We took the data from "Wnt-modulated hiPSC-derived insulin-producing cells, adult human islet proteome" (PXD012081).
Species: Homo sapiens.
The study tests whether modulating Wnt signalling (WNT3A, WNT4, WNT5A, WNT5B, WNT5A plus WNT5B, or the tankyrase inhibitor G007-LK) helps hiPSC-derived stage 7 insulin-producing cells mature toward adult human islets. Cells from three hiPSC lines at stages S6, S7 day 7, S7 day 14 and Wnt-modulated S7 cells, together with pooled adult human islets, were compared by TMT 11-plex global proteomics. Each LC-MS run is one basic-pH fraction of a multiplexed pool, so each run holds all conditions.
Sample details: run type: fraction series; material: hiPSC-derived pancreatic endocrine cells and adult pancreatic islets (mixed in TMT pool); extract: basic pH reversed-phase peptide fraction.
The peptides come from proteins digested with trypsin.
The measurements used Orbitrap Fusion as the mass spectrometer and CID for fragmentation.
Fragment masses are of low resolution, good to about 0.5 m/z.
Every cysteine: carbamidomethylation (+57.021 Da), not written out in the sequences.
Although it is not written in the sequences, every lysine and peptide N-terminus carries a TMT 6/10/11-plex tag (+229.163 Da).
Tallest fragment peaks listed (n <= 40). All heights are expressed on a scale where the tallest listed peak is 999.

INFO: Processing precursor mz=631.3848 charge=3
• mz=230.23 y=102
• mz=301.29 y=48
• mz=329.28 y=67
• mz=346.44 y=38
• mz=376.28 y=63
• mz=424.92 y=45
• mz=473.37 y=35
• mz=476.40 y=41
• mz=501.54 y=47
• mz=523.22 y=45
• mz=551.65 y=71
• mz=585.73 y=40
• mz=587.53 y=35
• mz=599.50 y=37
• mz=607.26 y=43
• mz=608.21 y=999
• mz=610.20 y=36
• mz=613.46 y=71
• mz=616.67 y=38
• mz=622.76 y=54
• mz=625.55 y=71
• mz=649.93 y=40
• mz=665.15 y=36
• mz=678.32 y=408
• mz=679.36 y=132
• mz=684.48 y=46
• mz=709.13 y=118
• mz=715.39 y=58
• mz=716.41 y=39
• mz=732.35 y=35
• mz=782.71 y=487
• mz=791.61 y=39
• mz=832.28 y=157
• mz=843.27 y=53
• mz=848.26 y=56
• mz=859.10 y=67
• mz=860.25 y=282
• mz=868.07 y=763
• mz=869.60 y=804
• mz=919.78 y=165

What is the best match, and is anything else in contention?
1) VFSDIGAIQSLKR 0.99

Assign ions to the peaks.
301.29 a1 | 329.28 b1 | 424.92 b6++ | 476.40 b2 | 608.21 y9++ | 678.32 b4 | 679.36 b4 M+1 | 709.13 y11++ | 715.39 y4-NH3 | 732.35 y4 | 782.71 y12++ | 791.61 b5